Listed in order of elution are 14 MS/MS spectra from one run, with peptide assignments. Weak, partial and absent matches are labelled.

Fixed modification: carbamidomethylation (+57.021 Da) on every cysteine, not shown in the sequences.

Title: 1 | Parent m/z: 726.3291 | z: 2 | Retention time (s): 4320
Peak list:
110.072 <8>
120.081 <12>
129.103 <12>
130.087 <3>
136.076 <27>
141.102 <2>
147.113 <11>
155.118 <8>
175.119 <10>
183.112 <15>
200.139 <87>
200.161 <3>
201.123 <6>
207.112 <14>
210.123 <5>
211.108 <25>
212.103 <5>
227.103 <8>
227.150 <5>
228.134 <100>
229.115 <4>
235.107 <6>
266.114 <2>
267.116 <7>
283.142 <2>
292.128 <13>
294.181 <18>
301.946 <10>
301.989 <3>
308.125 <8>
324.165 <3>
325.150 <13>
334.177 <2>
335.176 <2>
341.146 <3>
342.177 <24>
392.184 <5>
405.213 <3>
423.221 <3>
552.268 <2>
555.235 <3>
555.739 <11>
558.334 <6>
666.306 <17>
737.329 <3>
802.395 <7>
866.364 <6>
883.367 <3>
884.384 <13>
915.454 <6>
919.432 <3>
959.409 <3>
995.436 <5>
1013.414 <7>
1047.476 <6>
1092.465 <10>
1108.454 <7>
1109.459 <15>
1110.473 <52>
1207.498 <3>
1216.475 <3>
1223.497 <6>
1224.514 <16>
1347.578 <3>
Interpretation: NLNPEW[+31.9898]NEEFK - strong, 90%
Chemical formula: C64H90N16O23; Bonds covered: 9 of 10
Matched peaks: 120.081 [immonium F] | 129.103 [y1-18] | 130.087 [y1-17] | 147.113 [y1] | 200.139 [a2] | 210.123 [b2-18] | 211.108 [b2-17] | 212.103 [NP internal] | 227.103 [PE internal] | 228.134 [b2] | 294.181 [y2] | 324.165 [b3-18] | 325.150 [b3-17] | 341.146 [NPE internal] | 342.177 [b3] | 405.213 [y3-18] | 423.221 [y3] | 552.268 [y4] | 555.739 [y8^2] | 666.306 [y5] | 866.364 [y6-18] | 883.367 [b7-17] | 884.384 [y6] | 1013.414 [y7] | 1092.465 [y8-18] | 1110.473 [y8] | 1207.498 [y9-17] | 1224.514 [y9]

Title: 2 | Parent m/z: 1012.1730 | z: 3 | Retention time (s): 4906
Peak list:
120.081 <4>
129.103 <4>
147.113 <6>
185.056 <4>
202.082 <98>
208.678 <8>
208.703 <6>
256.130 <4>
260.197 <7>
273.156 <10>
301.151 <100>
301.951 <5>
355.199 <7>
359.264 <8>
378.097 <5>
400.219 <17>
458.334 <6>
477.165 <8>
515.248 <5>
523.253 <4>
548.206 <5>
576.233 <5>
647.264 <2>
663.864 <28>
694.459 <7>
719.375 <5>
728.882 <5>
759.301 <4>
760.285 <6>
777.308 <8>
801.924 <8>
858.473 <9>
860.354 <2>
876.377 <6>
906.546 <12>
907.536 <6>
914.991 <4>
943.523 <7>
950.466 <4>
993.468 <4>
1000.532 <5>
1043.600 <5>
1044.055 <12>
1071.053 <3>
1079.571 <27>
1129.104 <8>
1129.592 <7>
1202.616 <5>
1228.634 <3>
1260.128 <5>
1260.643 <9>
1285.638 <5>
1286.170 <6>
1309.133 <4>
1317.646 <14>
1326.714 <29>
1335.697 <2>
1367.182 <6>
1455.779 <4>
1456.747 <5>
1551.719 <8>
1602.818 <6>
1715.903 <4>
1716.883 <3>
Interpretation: SNVVDDM[+15.9949]VASNGILFEPGEHPDHVVVIK as its M+1 isotope - very strong, 99%
Chemical formula: C133H209N35O44S; Bonds covered: 22 of 27
Matched peaks: 120.081 [immonium F] | 129.103 [y1-18] | 147.113 [y1] | 185.056 [b2-17] | 202.082 [b2] | 260.197 [y2] | 273.156 [a3] | 301.151 [b3] | 359.264 [y3] | 378.097 [DDM[+15.9949] internal] | 400.219 [b4] | 458.334 [y4] | 477.165 [VDDM[+15.9949] internal] | 515.248 [b5] | 663.864 [y12^2] | 694.459 [y6] | 719.375 [y13-18^2] | 759.301 [b7-18] | 760.285 [b7-17] | 777.308 [b7] | 801.924 [y14^2] | 858.473 [y15^2] | 876.377 [b8] | 906.546 [y8] | 914.991 [y16^2] | 943.523 [y17^2] | 1000.532 [y18^2] | 1043.600 [y9] | 1044.055 [y19^2] | 1071.053 [y20-17^2] | 1079.571 [y20^2] | 1129.104 [y21^2] | 1202.616 [y22^2] | 1260.128 [y23^2] | 1309.133 [y24-17^2] | 1317.646 [y24^2] | 1326.714 [y12] | 1367.182 [y25^2] | 1455.779 [y13] | 1602.818 [y14] | 1715.903 [y15]

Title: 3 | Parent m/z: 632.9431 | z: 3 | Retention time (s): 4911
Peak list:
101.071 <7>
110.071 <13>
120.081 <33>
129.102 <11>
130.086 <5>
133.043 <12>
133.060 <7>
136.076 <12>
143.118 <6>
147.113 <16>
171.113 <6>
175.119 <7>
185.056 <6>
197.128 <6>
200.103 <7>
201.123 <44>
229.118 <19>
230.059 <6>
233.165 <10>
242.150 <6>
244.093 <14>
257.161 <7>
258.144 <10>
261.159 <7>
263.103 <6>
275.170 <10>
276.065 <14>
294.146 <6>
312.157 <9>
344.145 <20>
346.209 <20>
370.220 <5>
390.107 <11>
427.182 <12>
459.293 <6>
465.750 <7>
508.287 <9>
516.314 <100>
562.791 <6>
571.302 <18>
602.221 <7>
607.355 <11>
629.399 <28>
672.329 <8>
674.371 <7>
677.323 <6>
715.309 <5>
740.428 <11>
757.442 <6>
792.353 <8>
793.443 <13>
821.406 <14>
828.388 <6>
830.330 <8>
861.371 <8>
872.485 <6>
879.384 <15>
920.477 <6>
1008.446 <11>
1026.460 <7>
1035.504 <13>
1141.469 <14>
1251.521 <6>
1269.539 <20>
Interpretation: CDNYSDPNHWVSFVR as its M+1 isotope - very strong, 99%
Chemical formula: C83H114N24O26S; Bonds covered: 8 of 14
Matched peaks: 110.071 [immonium H] | 120.081 [immonium F] | 133.043 [a1] | 136.076 [immonium Y] | 175.119 [y1] | 257.161 [y2-17] | 276.065 [b2] | 390.107 [b3] | 465.750 [y7^2] | 508.287 [y4] | 562.791 [y9-17^2] | 571.302 [y9^2] | 607.355 [y5] | 672.329 [y11^2]

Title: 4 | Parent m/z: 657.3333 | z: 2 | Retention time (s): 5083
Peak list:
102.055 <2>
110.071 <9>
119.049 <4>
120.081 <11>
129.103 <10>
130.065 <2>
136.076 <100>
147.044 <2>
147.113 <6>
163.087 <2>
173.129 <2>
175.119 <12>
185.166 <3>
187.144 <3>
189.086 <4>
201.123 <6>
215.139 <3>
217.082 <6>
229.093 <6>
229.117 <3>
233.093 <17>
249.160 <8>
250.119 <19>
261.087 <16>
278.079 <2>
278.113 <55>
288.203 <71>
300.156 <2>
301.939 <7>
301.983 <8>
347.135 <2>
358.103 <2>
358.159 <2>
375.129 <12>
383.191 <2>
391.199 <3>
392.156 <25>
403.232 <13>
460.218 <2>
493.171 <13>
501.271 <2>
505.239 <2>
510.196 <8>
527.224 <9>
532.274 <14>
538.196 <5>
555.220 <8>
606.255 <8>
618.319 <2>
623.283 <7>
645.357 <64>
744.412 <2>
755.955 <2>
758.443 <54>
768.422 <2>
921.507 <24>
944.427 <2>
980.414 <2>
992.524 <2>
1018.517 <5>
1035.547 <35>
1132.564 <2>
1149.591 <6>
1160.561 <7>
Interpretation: YNNYILEDLR as its M+1 isotope - very strong, 99%
Chemical formula: C59H89N15O19; Bonds covered: 9 of 9
Matched peaks: 102.055 [immonium E] | 136.076 [immonium Y] | 175.119 [y1] | 201.123 [DL-28 internal] | 229.093 [NN internal] | 229.117 [DL internal] | 250.119 [a2] | 261.087 [b2-17] | 278.113 [b2] | 288.203 [y2] | 358.159 [LED internal] | 375.129 [b3-17] | 391.199 [NYI internal] | 392.156 [b3] | 403.232 [y3] | 505.239 [NNYI internal] | 527.224 [a4] | 532.274 [y4] | 538.196 [b4-17] | 555.220 [b4] | 645.357 [y5] | 758.443 [y6] | 921.507 [y7] | 1018.517 [y8-17] | 1035.547 [y8] | 1132.564 [y9-17] | 1149.591 [y9]

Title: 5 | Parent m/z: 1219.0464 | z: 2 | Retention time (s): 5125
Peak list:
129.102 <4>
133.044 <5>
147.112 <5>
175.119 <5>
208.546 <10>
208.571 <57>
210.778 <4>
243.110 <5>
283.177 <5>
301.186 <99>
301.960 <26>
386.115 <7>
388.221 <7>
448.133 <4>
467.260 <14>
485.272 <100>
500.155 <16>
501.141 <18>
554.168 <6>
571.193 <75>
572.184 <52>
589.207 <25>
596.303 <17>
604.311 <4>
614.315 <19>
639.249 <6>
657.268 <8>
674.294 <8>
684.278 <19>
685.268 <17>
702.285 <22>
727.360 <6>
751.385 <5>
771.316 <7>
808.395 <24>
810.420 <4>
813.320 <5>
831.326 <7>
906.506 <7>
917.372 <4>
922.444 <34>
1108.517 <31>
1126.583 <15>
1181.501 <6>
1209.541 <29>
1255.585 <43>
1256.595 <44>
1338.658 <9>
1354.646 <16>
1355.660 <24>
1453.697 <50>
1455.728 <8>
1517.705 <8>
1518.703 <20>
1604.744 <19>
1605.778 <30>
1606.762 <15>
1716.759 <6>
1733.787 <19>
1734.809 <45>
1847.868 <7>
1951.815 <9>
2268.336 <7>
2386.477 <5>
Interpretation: EGGCNAIESYVFWNGHEPSPGK as its M+2 isotope - very strong, 99%
Chemical formula: C107H151N29O35S; Bonds covered: 15 of 21
Matched peaks: 129.102 [y1-18] | 133.044 [immonium C(cam)] | 147.112 [y1] | 283.177 [y3-18] | 301.186 [y3] | 386.115 [b4-18] | 388.221 [y4] | 467.260 [y5-18] | 485.272 [y5] | 500.155 [b5-18] | 501.141 [b5-17] | 571.193 [b6-18] | 572.184 [b6-17] | 589.207 [b6] | 596.303 [y6-18] | 614.315 [y6] | 674.294 [a7] | 684.278 [b7-18] | 685.268 [b7-17] | 702.285 [b7] | 751.385 [y7] | 808.395 [y8] | 813.320 [b8-18] | 831.326 [b8] | 922.444 [y9] | 1108.517 [y10] | 1209.541 [parent-17^2] | 1255.585 [y11] | 1256.595 [y11+i] | 1354.646 [y12] | 1355.660 [y12+i] | 1517.705 [y13] | 1518.703 [y13+i] | 1604.744 [y14] | 1716.759 [y15-17] | 1733.787 [y15]

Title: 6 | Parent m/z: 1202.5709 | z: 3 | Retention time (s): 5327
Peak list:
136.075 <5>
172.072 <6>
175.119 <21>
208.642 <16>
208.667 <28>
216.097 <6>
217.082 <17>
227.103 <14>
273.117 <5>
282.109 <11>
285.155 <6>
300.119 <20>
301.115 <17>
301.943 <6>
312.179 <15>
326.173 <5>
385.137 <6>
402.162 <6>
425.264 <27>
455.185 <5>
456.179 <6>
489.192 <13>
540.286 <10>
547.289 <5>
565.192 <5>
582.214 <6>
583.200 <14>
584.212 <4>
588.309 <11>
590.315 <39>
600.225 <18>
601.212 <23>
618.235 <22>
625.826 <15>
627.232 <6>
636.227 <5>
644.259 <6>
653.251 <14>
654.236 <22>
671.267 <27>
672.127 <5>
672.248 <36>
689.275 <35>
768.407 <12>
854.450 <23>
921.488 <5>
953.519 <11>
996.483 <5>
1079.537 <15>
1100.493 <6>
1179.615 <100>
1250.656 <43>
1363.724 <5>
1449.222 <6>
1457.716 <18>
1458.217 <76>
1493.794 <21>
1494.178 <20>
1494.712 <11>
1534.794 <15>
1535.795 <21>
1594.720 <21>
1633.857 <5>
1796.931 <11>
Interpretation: DTTNGEAPEN[+0.9840]NAQYTTVYVGNLAPEVSQVDLHR as its M+2 isotope - very weak, 35% or DTTNGEAPENN[+0.9840]AQYTTVYVGNLAPEVSQVDLHR as its M+2 isotope - very weak, 35% or DTTNGEAPENNAQYTTVYVGNLAPEVSQVDLHR as its M+3 isotope - very weak, 10% or DTTNGEAPENNAQ[+0.9840]YTTVYVGNLAPEVSQVDLHR as its M+2 isotope - very weak, 10%
Either deamidation, or the instrument picked a heavier isotope.
Matched peaks under the best match: 136.075 [immonium Y] | 172.072 [NG internal] | 175.119 [y1] | 216.097 [TN internal] | 217.082 [b2] | 227.103 [PE internal] | 273.117 [TNG internal] | 285.155 [GNL internal] | 300.119 [b3-18] | 301.115 [NGE internal] | 312.179 [y2] | 326.173 [PEV internal] | 402.162 [TNGE internal] | 425.264 [y3] | 489.192 [b5] | 540.286 [y4] | 590.315 [y10^2] | 600.225 [b6-18] | 601.212 [b6-17] | 618.235 [b6] | 625.826 [y11^2] | 671.267 [b7-18] | 672.248 [b7-17] | 689.275 [b7] | 854.450 [y7] | 953.519 [y8] | 1179.615 [y10] | 1250.656 [y11] | 1363.724 [y12] | 1449.222 [y26-18^2] | 1458.217 [y26^2] | 1534.794 [y14] | 1535.795 [y14+i] | 1633.857 [y15] | 1796.931 [y16]

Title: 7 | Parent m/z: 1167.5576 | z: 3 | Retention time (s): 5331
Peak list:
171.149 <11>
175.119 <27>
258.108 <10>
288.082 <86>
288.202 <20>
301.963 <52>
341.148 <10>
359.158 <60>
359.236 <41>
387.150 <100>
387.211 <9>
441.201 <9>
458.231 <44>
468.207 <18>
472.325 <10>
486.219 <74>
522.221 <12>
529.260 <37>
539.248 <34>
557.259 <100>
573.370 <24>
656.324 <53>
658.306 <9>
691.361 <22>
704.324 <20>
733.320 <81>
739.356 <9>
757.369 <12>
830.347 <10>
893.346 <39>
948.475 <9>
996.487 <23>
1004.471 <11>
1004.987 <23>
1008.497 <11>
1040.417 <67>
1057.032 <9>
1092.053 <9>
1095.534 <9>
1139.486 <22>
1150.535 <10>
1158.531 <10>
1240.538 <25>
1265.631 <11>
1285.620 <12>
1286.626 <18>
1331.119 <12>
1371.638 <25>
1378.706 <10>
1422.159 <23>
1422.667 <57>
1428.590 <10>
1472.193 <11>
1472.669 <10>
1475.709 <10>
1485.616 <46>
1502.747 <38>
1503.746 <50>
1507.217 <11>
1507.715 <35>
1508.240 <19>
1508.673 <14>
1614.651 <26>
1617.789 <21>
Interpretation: N[+0.9840]GDVVAVTGDGTNDAPALHEADIGLSM[+15.9949]GISGTEVAK as its M+2 isotope - strong, 90%
Chemical formula: C145H236N40O58S; Bonds covered: 13 of 35
Matched peaks: 288.082 [b3] | 359.158 [a4] | 387.150 [b4] | 468.207 [b5-18] | 486.219 [b5] | 529.260 [a6] | 539.248 [b6-18] | 557.259 [b6] | 656.324 [b7] | 691.361 [y7] | 739.356 [b8-18] | 757.369 [b8] | 1008.497 [y10] | 1092.053 [y22^2] | 1095.534 [y11] | 1265.631 [y13] | 1285.620 [y26^2] | 1371.638 [y28^2] | 1378.706 [y14] | 1422.159 [y29^2] | 1422.667 [y29^2+i] | 1507.217 [y31^2] | 1507.715 [y31^2+i]

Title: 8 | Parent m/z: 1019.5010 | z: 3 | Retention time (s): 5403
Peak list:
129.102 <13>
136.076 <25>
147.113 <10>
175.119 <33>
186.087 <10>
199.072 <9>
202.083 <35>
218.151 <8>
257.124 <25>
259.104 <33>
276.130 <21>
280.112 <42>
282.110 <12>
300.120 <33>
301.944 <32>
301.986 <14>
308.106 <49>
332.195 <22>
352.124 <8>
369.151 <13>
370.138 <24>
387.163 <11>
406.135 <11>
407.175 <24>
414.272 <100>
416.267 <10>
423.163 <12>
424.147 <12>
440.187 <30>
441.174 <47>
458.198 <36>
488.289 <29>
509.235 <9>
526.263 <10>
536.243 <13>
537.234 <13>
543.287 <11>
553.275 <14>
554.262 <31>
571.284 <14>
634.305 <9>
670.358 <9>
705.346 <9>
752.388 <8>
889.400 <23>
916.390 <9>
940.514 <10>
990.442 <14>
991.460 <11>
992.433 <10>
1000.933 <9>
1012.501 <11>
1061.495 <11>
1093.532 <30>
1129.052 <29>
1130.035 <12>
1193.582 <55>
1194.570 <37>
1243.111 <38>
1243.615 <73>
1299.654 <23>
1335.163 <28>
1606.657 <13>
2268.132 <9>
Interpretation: SNGQALVEAYEYTAHSSVAHSYYLPVAK as its M+1 isotope - strong, 90%
Chemical formula: C138H203N35O44; Bonds covered: 12 of 27
Matched peaks: 129.102 [y1-18] | 136.076 [immonium Y] | 147.113 [y1] | 186.087 [GQ internal] | 202.083 [b2] | 218.151 [y2] | 257.124 [GQA internal] | 259.104 [b3] | 369.151 [b4-18] | 370.138 [b4-17] | 387.163 [b4] | 414.272 [y4] | 440.187 [b5-18] | 441.174 [b5-17] | 458.198 [b5] | 543.287 [a6] | 553.275 [b6-18] | 554.262 [b6-17] | 571.284 [b6] | 670.358 [b7] | 940.514 [y8] | 1093.532 [y19^2] | 1129.052 [y20^2] | 1193.582 [y21^2] | 1243.111 [y22^2] | 1243.615 [y22^2+i] | 1299.654 [y23^2] | 1335.163 [y24^2]

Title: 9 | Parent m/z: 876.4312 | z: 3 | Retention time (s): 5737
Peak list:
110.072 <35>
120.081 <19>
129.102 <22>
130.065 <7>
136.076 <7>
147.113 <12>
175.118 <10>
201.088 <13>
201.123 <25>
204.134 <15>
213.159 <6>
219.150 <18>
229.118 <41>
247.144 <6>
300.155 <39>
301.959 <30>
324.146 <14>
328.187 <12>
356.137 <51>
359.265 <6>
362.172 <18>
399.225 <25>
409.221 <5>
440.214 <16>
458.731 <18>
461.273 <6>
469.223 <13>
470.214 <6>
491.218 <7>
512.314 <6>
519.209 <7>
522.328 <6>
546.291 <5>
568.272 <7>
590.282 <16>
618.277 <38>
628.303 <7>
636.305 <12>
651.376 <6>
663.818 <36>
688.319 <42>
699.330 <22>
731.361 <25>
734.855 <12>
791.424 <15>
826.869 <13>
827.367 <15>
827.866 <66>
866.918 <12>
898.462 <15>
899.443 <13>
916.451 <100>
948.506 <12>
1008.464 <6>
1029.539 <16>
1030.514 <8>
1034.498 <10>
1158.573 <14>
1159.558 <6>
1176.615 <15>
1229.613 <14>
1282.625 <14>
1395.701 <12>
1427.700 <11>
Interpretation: HFGQFAPLGGDQAAAELPGDWVSAGK as its M+1 isotope - strong, 90%
Chemical formula: C119H172N32O36; Bonds covered: 12 of 25
Matched peaks: 110.072 [immonium H] | 120.081 [immonium F] | 129.102 [y1-18] | 147.113 [y1] | 204.134 [y2] | 324.146 [b3-18] | 440.214 [PLGGD internal] | 458.731 [y9^2] | 461.273 [y5] | 470.214 [b4] | 568.272 [PLGGDQ internal] | 628.303 [b12^2] | 663.818 [b13^2] | 688.319 [b6] | 699.330 [b14^2] | 734.855 [b15^2] | 898.462 [b8] | 899.443 [y9-17] | 916.451 [y9] | 1029.539 [y10] | 1158.573 [y11] | 1229.613 [y12] | 1282.625 [y13-18]

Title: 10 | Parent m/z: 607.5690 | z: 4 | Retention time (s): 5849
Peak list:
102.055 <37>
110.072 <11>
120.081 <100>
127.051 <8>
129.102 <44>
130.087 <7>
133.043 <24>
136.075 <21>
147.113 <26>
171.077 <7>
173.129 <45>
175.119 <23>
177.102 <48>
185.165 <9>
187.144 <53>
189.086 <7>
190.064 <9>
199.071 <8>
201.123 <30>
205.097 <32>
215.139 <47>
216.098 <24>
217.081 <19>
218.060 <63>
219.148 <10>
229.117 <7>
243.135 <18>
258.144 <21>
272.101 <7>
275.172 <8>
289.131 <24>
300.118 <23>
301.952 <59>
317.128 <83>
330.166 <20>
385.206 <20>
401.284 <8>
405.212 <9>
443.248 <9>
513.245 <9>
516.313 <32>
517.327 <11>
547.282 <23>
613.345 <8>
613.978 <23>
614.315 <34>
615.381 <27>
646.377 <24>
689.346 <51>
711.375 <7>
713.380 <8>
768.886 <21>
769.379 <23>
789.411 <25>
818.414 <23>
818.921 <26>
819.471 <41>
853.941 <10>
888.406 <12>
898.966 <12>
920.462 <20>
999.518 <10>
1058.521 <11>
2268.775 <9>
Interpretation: CGVLTVEIEHVDVDTLEKLEK as its M+1 isotope - strong, 90%
Chemical formula: C105H176N26O37S; Bonds covered: 6 of 20
Matched peaks: 102.055 [immonium E] | 110.072 [immonium H] | 129.102 [y1-18] | 130.087 [y1-17] | 133.043 [a1] | 147.113 [y1] | 190.064 [a2] | 218.060 [b2] | 258.144 [y2-18] | 289.131 [a3] | 317.128 [b3] | 330.166 [TVE internal] | 443.248 [LTVE internal] | 513.245 [b5-18] | 646.377 [y5] | 713.380 [y12^2] | 898.966 [y15^2]

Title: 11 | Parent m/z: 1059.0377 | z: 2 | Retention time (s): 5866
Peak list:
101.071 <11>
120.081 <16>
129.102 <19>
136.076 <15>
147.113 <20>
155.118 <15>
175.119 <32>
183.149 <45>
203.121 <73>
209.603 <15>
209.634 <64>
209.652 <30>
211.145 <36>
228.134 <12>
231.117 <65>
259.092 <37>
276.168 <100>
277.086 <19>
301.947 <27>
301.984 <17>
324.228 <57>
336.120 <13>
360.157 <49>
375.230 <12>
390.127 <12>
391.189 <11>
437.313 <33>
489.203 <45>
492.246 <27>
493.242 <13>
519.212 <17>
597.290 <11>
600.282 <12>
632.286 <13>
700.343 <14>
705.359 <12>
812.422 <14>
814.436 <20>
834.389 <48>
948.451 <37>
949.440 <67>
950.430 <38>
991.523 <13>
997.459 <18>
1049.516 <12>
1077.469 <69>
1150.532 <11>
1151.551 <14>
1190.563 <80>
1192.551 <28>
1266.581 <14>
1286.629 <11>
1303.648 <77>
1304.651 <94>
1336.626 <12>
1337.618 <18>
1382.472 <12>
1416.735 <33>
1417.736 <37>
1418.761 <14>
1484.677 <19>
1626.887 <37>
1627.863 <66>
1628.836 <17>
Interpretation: VMEEPIILLQDENVTDTR as its M+2 isotope - very strong, 99%
Chemical formula: C90H151N23O33S; Bonds covered: 14 of 17; Organism: Arabidopsis thaliana
Matched peaks: 101.071 [immonium Q] | 175.119 [y1] | 183.149 [PI-28 internal] | 203.121 [a2] | 211.145 [PI internal] | 231.117 [b2] | 259.092 [EE internal] | 276.168 [y2] | 324.228 [PII internal] | 360.157 [b3] | 391.189 [y3] | 437.313 [PIIL internal] | 489.203 [b4] | 492.246 [y4] | 705.359 [y6] | 812.422 [b7] | 834.389 [y7] | 949.440 [y8] | 1049.516 [parent-17^2] | 1077.469 [y9] | 1190.563 [y10] | 1286.629 [y11-17] | 1303.648 [y11] | 1304.651 [y11+i] | 1416.735 [y12] | 1417.736 [y12+i] | 1626.887 [y14]

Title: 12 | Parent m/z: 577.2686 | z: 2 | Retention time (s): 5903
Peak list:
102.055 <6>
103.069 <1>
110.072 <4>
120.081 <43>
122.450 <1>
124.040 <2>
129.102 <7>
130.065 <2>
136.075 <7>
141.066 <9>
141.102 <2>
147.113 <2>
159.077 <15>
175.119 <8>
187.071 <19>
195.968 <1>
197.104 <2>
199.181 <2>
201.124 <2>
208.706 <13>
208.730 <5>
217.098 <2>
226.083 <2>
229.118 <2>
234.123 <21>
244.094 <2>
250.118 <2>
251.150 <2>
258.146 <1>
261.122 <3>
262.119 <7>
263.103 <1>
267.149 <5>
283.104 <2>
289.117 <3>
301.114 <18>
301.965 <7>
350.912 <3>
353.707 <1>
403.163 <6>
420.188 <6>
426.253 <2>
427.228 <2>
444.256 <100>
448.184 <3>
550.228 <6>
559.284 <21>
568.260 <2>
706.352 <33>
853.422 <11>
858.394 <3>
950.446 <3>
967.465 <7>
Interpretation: GENFFDPATR - very strong, 99%
Chemical formula: C51H72N14O17; Bonds covered: 6 of 9; Organism: Arabidopsis thaliana
Matched peaks: 102.055 [immonium E] | 120.081 [immonium F] | 159.077 [a2] | 175.119 [y1] | 187.071 [b2] | 226.083 [EN-18 internal] | 234.123 [NF-28 internal] | 244.094 [EN internal] | 262.119 [NF internal] | 263.103 [FD internal] | 283.104 [b3-18] | 301.114 [b3] | 420.188 [a4] | 427.228 [y4-17] | 444.256 [y4] | 448.184 [b4] | 559.284 [y5] | 568.260 [parent-18^2] | 706.352 [y6] | 853.422 [y7] | 950.446 [y8-17] | 967.465 [y8]

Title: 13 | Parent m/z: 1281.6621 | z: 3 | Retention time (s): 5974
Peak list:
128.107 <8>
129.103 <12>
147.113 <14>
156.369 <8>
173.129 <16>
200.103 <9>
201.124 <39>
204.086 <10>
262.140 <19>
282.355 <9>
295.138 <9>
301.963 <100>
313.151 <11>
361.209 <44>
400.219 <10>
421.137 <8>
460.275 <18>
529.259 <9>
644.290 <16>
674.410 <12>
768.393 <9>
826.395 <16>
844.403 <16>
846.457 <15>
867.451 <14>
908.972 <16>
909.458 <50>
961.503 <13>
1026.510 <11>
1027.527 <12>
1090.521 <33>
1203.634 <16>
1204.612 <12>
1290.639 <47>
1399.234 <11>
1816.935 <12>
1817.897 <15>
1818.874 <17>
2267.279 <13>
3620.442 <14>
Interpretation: SLAQEDVTTVIVDKNPIEAPSQ[+0.9840]TLSLEDGDTLVVDK as its M+2 isotope - weak, 45% or SLAQEDVTTVIVDKNPIEAPSQTLSLEDGDTLVVDK as its M+3 isotope - very weak, 25% or SLAQEDVTTVIVDKN[+0.9840]PIEAPSQTLSLEDGDTLVVDK as its M+2 isotope - very weak, 20%
Either deamidation, or the instrument picked a heavier isotope.
Matched peaks under the best match: 129.103 [y1-18] | 147.113 [y1] | 173.129 [a2] | 200.103 [AQ internal] | 201.124 [b2] | 262.140 [y2] | 361.209 [y3] | 400.219 [b4] | 460.275 [y4] | 529.259 [b5] | 644.290 [b6] | 674.410 [y6] | 826.395 [b8-18] | 844.403 [b8] | 846.457 [y8] | 909.458 [y17^2] | 961.503 [y9] | 1026.510 [b10-18] | 1090.521 [y10] | 1203.634 [y11] | 1290.639 [y12] | 1399.234 [y26^2] | 1817.897 [y17]

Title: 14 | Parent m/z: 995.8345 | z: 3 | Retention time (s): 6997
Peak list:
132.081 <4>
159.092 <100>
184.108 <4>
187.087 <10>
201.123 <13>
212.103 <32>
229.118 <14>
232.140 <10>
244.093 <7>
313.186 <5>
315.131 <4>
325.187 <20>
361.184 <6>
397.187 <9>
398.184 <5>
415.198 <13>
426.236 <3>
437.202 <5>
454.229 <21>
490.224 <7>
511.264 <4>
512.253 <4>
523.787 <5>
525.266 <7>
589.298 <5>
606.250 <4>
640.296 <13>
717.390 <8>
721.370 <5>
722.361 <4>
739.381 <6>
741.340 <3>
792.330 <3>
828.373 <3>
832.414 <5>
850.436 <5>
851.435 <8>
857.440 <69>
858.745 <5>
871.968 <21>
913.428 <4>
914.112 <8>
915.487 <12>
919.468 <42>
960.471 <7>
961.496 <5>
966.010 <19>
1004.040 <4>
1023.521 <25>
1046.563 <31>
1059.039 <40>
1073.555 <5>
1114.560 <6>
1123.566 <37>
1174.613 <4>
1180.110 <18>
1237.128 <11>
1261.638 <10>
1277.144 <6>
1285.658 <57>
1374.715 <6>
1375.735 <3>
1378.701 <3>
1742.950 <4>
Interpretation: EVWPNLEADTSPSALLSTLQDKVEEGR as its M+1 isotope - very strong, 99%
Chemical formula: C129H206N34O47; Bonds covered: 21 of 26
Matched peaks: 159.092 [immonium W] | 184.108 [PN-28 internal] | 201.123 [a2] | 212.103 [PN internal] | 229.118 [b2] | 232.140 [y2] | 244.093 [QD internal] | 325.187 [PNL internal] | 361.184 [y3] | 397.187 [b3-18] | 398.184 [WPN internal] | 415.198 [b3] | 454.229 [PNLE internal] | 490.224 [y4] | 511.264 [WPNL internal] | 512.253 [b4] | 525.266 [PNLEA internal] | 589.298 [y5] | 640.296 [PNLEAD internal] | 717.390 [y6] | 721.370 [b6-18] | 722.361 [b6-17] | 739.381 [b6] | 832.414 [y7] | 857.440 [y24^3] | 871.968 [y16^2] | 915.487 [y17^2] | 919.468 [y25^3] | 960.471 [y8] | 966.010 [y18^2] | 1023.521 [y19^2] | 1059.039 [y20^2] | 1073.555 [y9] | 1114.560 [y21-18^2] | 1123.566 [y21^2] | 1174.613 [y10] | 1180.110 [y22^2] | 1237.128 [y23^2] | 1261.638 [y11] | 1277.144 [y24-17^2] | 1285.658 [y24^2] | 1374.715 [y12] | 1378.701 [y25^2] | 1742.950 [y16]

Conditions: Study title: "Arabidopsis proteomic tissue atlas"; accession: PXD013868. organism=Arabidopsis thaliana. Sample details: strain: Columbia-0; genotype: wild type. Protein cleavage by trypsin. Data were collected with HCD fragmentation on Q Exactive HF.